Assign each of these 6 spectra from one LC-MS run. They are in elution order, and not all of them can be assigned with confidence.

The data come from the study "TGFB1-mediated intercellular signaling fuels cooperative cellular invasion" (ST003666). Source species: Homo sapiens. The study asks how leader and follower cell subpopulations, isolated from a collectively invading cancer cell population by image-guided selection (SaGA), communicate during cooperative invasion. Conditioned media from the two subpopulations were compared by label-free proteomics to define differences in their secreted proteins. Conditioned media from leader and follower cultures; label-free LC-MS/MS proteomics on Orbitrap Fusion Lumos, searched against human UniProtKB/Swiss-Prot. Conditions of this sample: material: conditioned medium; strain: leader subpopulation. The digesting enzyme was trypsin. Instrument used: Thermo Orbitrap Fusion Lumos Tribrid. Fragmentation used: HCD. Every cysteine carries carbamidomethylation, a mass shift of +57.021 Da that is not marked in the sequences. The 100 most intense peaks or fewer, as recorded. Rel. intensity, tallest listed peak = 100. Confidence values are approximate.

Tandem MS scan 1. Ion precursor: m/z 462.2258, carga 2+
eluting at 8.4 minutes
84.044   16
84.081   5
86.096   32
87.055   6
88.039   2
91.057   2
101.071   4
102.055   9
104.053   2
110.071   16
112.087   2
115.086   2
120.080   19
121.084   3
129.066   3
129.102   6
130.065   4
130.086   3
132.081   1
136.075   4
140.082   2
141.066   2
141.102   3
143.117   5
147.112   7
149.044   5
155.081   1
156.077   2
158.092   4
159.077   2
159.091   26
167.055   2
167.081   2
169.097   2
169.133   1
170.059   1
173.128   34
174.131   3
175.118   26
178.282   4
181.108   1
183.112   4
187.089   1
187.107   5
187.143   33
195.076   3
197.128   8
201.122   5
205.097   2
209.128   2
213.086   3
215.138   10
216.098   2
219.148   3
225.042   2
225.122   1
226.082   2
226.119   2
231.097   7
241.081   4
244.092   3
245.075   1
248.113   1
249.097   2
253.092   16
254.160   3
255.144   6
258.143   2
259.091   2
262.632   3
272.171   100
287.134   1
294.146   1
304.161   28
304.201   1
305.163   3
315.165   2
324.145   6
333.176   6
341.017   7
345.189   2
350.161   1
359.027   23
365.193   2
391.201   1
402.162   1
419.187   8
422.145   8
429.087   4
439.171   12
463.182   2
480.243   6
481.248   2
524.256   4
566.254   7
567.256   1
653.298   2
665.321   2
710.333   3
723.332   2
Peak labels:
147.112  y1 +K
333.176  y3 +GE
480.243  y4 +F
723.332  y6 +NE
201.122  b2 +SL
315.165  b3 +N
129.102  y1-H2O
130.086  y1-NH3
258.143  y2-H2O
183.112  b2-H2O
173.128  a2
84.044  imm. E-H2O
84.081  imm. K-NH3
86.096  imm. L/I
87.055  imm. N
102.055  imm. E
120.080  imm. F
121.084  imm. F M+1
174.131  a2 M+1
481.248  y4 M+1
Best match: SLNEFGEK (confidence 90%)
Precursor error: -2.8 ppm
Peptide ends: one end was not made by the enzyme

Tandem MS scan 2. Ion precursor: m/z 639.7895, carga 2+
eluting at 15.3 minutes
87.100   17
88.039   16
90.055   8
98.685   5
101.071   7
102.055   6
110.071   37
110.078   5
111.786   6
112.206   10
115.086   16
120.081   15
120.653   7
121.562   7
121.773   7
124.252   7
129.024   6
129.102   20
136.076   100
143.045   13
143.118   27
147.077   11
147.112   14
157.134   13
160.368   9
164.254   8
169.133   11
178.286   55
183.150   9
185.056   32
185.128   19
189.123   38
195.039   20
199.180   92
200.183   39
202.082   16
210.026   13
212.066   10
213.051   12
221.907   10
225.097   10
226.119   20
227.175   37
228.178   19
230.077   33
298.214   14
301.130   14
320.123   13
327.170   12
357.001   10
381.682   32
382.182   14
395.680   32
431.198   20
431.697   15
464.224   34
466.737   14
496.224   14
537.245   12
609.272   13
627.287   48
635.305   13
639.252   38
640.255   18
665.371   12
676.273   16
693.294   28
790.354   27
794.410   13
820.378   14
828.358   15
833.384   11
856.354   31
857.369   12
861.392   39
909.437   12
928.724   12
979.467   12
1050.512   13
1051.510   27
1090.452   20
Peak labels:
90.055  y1 +A
189.123  y2 +V
230.077  b2 +DN
693.294  b6
856.354  b7 +Y
1090.452  b9 +YA
212.066  b2-H2O
213.051  b2-NH3
676.273  b6-NH3
88.039  a1
202.082  a2
828.358  a7
464.224  int PQTH
627.287  int PQTHY
790.354  int PQTHYY
101.071  imm. Q
110.071  imm. H
136.076  imm. Y
Best match: DNPQTHYYAVA (confidence 98%)
Precursor error: -2.5 ppm
Peptide ends: one end was not made by the enzyme

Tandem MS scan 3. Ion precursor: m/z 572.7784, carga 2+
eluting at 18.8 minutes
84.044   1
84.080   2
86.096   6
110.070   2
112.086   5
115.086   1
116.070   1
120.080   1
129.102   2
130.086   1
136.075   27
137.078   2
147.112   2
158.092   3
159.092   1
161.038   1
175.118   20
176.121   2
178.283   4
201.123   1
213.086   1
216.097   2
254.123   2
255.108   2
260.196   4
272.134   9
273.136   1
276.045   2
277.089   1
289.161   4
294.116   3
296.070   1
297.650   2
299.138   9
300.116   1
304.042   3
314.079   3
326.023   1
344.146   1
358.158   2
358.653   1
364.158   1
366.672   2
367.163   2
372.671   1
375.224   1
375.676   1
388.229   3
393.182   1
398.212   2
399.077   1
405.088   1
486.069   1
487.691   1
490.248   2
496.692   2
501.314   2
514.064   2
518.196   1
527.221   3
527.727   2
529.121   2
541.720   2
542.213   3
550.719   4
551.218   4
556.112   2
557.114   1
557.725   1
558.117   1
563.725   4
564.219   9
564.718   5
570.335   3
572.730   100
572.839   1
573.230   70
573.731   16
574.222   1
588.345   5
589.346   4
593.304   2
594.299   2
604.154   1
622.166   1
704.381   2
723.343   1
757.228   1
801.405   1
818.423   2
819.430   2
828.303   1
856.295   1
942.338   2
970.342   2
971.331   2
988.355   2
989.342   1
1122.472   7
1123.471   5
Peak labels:
147.112  y1 +K
260.196  y2 +L
375.224  y3 +D
490.248  y4 +D
704.381  y6 +TI
818.423  y7 +N
129.102  y1-H2O
130.086  y1-NH3
299.138  a2
344.146  int IDD
84.080  imm. K-NH3
86.096  imm. L/I
136.075  imm. Y
137.078  imm. Y M+1
819.430  y7 M+1
Best match: YYNTIDDLK (confidence 90%)
Precursor error: -2.2 ppm
Peptide ends: one end was not made by the enzyme

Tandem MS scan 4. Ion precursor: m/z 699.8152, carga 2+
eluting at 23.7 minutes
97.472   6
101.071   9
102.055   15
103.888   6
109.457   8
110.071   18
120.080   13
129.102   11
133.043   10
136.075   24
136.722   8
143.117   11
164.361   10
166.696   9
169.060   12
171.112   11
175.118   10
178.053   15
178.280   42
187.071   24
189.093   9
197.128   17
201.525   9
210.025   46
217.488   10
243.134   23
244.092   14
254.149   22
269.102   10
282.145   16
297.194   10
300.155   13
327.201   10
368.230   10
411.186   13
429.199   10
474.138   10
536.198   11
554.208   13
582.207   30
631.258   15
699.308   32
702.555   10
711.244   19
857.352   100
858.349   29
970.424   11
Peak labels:
631.258  y5
857.352  y7 +PE
970.424  y8 +L
187.071  b2 +EG
300.155  b3 +L
429.199  b4 +E
129.102  y1-H2O
169.060  b2-H2O
282.145  b3-H2O
411.186  b4-H2O
102.055  a1
582.207  int PED(-18.01)EE
711.244  int PED(-18.01)EEE
858.349  y7 M+1
Best match: EGLELPED(-18.01)EEEK (confidence 25%); or EGLELPEDE(-18.01)EEK (confidence 5%); or EGLELPEDEE(-18.01)EK (confidence 5%); or EGLELPEDEEE(-18.01)K (confidence 5%); or something unlisted (confidence 60%)

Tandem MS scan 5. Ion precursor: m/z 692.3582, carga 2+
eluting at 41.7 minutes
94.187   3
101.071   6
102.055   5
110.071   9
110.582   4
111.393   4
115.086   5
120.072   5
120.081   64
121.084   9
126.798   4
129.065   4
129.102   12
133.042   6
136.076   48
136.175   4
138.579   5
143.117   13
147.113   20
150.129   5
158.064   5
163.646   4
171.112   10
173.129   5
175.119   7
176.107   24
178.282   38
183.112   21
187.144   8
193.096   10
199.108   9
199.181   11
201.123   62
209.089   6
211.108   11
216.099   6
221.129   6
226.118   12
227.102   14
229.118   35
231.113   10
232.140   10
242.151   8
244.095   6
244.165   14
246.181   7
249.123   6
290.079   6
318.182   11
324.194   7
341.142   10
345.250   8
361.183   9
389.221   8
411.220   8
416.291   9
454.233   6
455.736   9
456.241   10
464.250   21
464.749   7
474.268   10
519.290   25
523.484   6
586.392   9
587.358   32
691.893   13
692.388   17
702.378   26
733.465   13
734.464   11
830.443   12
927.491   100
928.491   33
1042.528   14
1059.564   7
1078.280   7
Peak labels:
175.119  y1 +R
232.140  y2 +G
361.183  y3 +E
474.268  y4 +L
587.358  y5 +L
702.378  y6 +D
830.443  y7 +Q
927.491  y8 +P
464.250  y8^2+
1042.528  y9 +D
229.118  b2 +EV
455.736  y8-NH3^2+
211.108  b2-H2O
324.194  b3-H2O
102.055  a1
201.123  a2
454.233  int IDPQ
101.071  imm. Q
456.241  y8-NH3^2+ M+1
464.749  y8^2+ M+1
928.491  y8 M+1
Best match: EVIDPQDLLEGR (confidence 99%)
Precursor error: -1.7 ppm
Peptide ends: one end was not made by the enzyme

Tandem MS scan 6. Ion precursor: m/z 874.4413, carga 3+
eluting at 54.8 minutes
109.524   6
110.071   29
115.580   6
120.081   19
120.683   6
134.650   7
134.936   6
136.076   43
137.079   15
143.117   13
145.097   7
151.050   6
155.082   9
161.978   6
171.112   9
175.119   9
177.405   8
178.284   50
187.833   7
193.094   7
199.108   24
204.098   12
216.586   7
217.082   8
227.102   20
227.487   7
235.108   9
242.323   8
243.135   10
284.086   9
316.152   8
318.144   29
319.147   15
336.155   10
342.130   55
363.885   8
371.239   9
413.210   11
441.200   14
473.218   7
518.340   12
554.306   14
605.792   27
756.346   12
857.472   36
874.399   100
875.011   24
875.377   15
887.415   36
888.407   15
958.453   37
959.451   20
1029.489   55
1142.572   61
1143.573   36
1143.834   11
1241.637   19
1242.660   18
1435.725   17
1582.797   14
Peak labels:
175.119  y1 +R
371.239  y3 +PV
887.415  y8
958.453  y9 +A
1029.489  y10 +A
1142.572  y11 +L
1241.637  y12 +V
1435.725  y14 +GH
1582.797  y15 +F
171.112  b2 +VA
143.117  a2
316.152  int VSE
342.130  int PED
441.200  int PEDV
110.071  imm. H
120.081  imm. F
959.451  y9 M+1
1143.573  y11 M+1
Best match: VAPEDVSEVIFGHVLAAGCGQNPVR (confidence 90%)
Precursor error: -1.8 ppm
Peptide ends: one end was not made by the enzyme